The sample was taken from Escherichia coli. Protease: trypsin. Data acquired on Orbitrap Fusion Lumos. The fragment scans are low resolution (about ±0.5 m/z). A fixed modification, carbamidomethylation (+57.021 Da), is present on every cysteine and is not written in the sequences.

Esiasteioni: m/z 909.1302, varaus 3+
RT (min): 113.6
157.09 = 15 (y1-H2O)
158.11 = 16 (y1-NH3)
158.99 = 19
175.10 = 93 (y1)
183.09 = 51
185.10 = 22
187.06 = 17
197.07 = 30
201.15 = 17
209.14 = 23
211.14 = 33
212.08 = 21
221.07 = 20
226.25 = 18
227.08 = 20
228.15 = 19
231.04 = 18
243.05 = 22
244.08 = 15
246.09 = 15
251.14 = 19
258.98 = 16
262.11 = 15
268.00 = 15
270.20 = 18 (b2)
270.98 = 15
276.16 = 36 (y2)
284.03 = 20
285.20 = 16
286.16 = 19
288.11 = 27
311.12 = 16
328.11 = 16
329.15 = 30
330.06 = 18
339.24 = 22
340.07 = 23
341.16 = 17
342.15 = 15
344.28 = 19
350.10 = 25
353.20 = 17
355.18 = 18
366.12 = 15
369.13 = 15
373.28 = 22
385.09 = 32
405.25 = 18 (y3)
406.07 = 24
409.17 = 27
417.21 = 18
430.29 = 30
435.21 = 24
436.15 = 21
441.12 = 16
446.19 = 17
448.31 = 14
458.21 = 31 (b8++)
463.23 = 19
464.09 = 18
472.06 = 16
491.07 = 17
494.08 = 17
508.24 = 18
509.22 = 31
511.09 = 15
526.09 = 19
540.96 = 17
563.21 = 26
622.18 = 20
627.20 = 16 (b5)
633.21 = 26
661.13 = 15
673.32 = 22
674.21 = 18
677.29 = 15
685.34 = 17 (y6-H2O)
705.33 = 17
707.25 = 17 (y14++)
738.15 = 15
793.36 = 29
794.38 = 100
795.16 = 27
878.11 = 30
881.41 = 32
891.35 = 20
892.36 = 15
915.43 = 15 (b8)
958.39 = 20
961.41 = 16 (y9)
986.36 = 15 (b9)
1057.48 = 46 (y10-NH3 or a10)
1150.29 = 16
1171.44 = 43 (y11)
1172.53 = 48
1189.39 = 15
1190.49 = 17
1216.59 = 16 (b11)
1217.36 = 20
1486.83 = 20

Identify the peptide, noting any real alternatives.
RLEEVGCAAVMPLGAPIGSNQGLETR
Estimated confidence: confident

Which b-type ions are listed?
b2, b5, b8, b9 and b11.